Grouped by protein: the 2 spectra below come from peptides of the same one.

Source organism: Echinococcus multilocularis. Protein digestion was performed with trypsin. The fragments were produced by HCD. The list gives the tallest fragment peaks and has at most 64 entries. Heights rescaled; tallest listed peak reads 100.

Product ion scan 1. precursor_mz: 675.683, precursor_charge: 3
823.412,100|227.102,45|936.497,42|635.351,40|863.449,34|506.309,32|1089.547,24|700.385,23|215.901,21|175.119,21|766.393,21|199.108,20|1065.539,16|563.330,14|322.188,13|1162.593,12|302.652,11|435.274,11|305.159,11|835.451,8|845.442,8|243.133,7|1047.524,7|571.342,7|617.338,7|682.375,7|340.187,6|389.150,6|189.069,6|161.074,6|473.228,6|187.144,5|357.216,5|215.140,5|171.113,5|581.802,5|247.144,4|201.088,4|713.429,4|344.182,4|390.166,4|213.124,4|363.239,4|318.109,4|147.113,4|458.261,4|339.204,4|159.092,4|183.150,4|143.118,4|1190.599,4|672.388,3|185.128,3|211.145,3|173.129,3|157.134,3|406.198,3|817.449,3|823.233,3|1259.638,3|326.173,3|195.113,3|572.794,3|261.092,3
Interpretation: KVETLEYPELGMEAIFR (0.99)
Assignments: 143.118 -> int(LG-CO); 157.134 -> int(AI-CO); 161.074 -> int(GM-CO); 171.113 -> int(LG); 175.119 -> y1+; 185.128 -> int(AI); 187.144 -> int(TL-CO); 189.069 -> int(GM); 199.108 -> int(PE-CO); 201.088 -> int(EA); 211.145 -> b2-NH3+; 215.140 -> int(TL); 227.102 -> int(PE); 243.133 -> int(LE); 261.092 -> int(ME); 305.159 -> y2-NH3+; 318.109 -> int(GME); 322.188 -> y2+; 326.173 -> int(ETL-H2O); 339.204 -> b3-H2O+; 340.187 -> b3-NH3+; 344.182 -> int(ETL); 357.216 -> b3+; 389.150 -> int(GMEA); 390.166 -> int(EYP); 406.198 -> int(LEY); 435.274 -> y3+; 458.261 -> b4+; 473.228 -> int(ETLE); 506.309 -> y4+; 571.342 -> b5+; 572.794 -> y10-H2O++; 581.802 -> y10++; 617.338 -> y5-H2O+; 635.351 -> y5+; 672.388 -> a6+; 682.375 -> b6-H2O+; 700.385 -> b6+; 766.393 -> y6+; 823.412 -> y7+; 835.451 -> a7+; 845.442 -> b7-H2O+; 863.449 -> b7+; 936.497 -> y8+; 1047.524 -> y9-H2O+; 1065.539 -> y9+; 1089.547 -> b9+; 1162.593 -> y10+

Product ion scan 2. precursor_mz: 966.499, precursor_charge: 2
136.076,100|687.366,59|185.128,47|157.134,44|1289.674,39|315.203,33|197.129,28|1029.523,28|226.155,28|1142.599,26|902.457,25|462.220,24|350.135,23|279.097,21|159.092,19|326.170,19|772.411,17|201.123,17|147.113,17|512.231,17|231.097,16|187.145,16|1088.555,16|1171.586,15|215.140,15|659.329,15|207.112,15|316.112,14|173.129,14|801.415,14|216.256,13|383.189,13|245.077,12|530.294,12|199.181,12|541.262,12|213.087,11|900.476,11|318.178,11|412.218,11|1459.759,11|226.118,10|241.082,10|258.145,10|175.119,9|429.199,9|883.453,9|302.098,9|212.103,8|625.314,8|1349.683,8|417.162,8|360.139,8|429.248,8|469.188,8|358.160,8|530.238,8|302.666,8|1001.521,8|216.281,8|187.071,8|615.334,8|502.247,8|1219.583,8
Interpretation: ITEEGIFLEQLETNPAK (0.99)
Assignments: 147.113 -> y1+; 187.145 -> a2+; 197.129 -> b2-H2O+; 201.123 -> y2-NH3+; 215.140 -> b2+; 315.203 -> y3+; 316.112 -> int(EEG); 326.170 -> b3-H2O+; 360.139 -> int(TEE); 412.218 -> y4-NH3+; 417.162 -> int(TEEG); 429.199 -> int(EEGI); 429.248 -> y4+; 502.247 -> a5+; 512.231 -> b5-H2O+; 530.238 -> b5+; 530.294 -> y5+; 625.314 -> b6-H2O+; 659.329 -> y6+; 772.411 -> y7+; 883.453 -> y8-NH3+; 900.476 -> y8+; 1029.523 -> y9+; 1142.599 -> y10+; 1289.674 -> y11+; 1459.759 -> y13+

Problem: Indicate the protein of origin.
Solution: fumarate hydratase (EmuJ_000256500, A0A087W2H9).

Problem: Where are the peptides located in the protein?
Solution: ITEEGIFLEQLETNPAK (351-367), KVETLEYPELGMEAIFR (522-538).

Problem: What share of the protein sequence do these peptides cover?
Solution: Covered residues: 34/563 (6%).